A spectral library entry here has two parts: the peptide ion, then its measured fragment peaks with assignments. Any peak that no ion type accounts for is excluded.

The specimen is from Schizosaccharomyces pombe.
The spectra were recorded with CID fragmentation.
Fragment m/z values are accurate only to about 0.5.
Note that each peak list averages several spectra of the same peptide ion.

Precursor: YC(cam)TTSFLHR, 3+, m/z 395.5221
136.10 ... 108 (imm. Y)
175.20 ... 58 (y(1))
286.90 ... 71 (y(4)^2+)
307.10 ... 82 (b(5)^2+)
312.20 ... 164 (y(2))
324.10 ... 202 (b(2))
330.20 ... 56 (y(5)^2+)
380.90 ... 113 (y(6)^2+ or b(6)^2+)
389.50 ... 119 (precursor-H2O^3+)
425.20 ... 176 (y(3) or b(3))
431.40 ... 1000 (y(7)^2+)
511.50 ... 385 (y(8)^2+)
572.40 ... 55 (y(4))
659.30 ... 97 (y(5))
660.40 ... 32 (y(5) isotope)
Confidence in the match: near certain, 99%

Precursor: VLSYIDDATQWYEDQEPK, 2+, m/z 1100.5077
484.30 ... 96 (y(4)-NH3)
501.30 ... 231 (y(4))
576.30 ... 107 (b(5))
616.20 ... 361 (y(5))
691.40 ... 115 (b(6))
745.40 ... 618 (y(6))
746.50 ... 151 (y(6) isotope)
788.20 ... 86 (b(7)-H2O)
806.40 ... 116 (b(7))
859.30 ... 134 (b(8)-H2O)
877.30 ... 143 (b(8))
908.40 ... 1000 (y(7))
909.30 ... 278 (y(7) isotope)
942.10 ... 130 (y(15)-H2O^2+)
950.80 ... 127 (y(15)^2+)
960.40 ... 260 (b(9)-H2O)
961.50 ... 98 (b(9)-H2O isotope)
978.40 ... 81 (b(9))
985.60 ... 85 (y(16)-H2O^2+)
994.60 ... 196 (y(16)^2+)
1076.40 ... 107 (y(8)-H2O)
1088.50 ... 165 (b(10)-H2O)
1204.60 ... 74 (y(9)-H2O)
1205.40 ... 191 (y(9)-NH3)
1206.50 ... 107 (y(9)-NH3 isotope)
1222.50 ... 515 (y(9))
1223.40 ... 126 (y(9) isotope)
1292.60 ... 353 (b(11))
1293.60 ... 106 (b(11) isotope)
1323.50 ... 745 (y(10))
1324.50 ... 297 (y(10) isotope)
1394.60 ... 372 (y(11))
1395.60 ... 112 (y(11) isotope)
1437.50 ... 104 (b(12)-H2O)
1438.70 ... 87 (b(12)-H2O isotope)
1455.60 ... 272 (b(12))
1456.50 ... 91 (b(12) isotope)
1509.50 ... 339 (y(12))
1510.50 ... 194 (y(12) isotope)
1566.70 ... 82 (b(13)-H2O)
1584.60 ... 184 (b(13))
1624.50 ... 634 (y(13))
1625.60 ... 389 (y(13) isotope)
1737.50 ... 187 (y(14))
1738.70 ... 76 (y(14) isotope)
1809.70 ... 100 (b(15)-H2O)
1827.70 ... 315 (b(15))
1956.90 ... 556 (b(16))
1957.90 ... 338 (b(16) isotope)
Confidence in the match: near certain, 99%